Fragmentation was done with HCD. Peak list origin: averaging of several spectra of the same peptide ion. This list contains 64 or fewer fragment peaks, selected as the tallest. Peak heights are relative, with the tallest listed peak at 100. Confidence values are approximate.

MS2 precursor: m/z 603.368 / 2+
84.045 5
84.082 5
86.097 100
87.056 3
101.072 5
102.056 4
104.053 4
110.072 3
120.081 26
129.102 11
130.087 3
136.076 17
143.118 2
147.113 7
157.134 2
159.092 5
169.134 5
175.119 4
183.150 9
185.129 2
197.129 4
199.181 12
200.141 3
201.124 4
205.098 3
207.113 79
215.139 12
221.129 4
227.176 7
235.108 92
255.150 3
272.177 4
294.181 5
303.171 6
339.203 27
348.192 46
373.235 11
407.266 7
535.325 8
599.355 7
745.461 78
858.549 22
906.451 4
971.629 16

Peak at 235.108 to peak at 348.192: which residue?
The gap is 113.084, which matches leucine or isoleucine (L/I), residue mass 113.084.

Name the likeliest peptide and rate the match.
SFLLPIQLFK
Estimated probability: 0.99

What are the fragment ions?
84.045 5 immonium Q-NH3
84.082 5 immonium K-NH3
86.097 100 immonium L/I
87.056 3 none
101.072 5 immonium Q
102.056 4 none
104.053 4 none
110.072 3 none
120.081 26 immonium F
129.102 11 y1-H2O
130.087 3 y1-NH3
136.076 17 none
143.118 2 none
147.113 7 y1
157.134 2 none
159.092 5 none
169.134 5 none
175.119 4 none
183.150 9 none
185.129 2 none
197.129 4 none
199.181 12 internal LL-CO
200.141 3 none
201.124 4 none
205.098 3 none
207.113 79 a2
215.139 12 none
221.129 4 none
227.176 7 internal LL
235.108 92 b2
255.150 3 none
272.177 4 none
294.181 5 y2
303.171 6 none
339.203 27 internal PIQ
348.192 46 b3
373.235 11 y6 2+
407.266 7 y3
535.325 8 y4
599.355 7 internal PIQLF
745.461 78 y6
858.549 22 y7
906.451 4 none
971.629 16 y8